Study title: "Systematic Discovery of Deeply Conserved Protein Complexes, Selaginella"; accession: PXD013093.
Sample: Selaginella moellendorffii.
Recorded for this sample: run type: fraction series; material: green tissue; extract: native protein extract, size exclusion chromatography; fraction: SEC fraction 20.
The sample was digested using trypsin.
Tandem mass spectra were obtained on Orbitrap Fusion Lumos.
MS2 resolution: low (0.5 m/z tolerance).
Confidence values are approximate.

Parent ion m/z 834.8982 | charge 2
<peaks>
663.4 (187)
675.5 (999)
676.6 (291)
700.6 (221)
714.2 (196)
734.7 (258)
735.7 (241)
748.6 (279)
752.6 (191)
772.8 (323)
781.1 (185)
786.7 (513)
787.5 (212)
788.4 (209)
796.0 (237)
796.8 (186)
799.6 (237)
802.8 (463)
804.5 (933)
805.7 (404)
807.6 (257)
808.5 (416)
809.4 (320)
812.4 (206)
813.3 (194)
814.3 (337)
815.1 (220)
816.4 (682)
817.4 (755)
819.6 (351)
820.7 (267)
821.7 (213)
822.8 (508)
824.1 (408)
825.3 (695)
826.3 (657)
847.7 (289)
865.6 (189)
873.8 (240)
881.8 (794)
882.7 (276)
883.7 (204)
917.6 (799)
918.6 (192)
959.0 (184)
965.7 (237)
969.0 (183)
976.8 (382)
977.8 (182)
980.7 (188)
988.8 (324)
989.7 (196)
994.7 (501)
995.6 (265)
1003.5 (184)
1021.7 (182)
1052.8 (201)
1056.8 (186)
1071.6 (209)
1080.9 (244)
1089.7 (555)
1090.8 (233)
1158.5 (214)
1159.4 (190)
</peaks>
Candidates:
1. ATMYLTALEGDQAER, 99%
Precursor error: -0.4 ppm | Intensity explained: 29% | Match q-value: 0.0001 | Residues the ladder does not order: A1-L5, G10-R15
Assigned peaks: 663.4 [b6-H2O], 675.5 [y6], 676.6 [y6 isotope], 752.6 [b7], 804.5 [y7], 805.7 [y7 isotope], 865.6 [b8], 917.6 [y8], 918.6 [y8 isotope], 988.8 [y9], 989.7 [y9 isotope], 994.7 [b9], 995.6 [b9 isotope], 1089.7 [y10], 1090.8 [y10 isotope]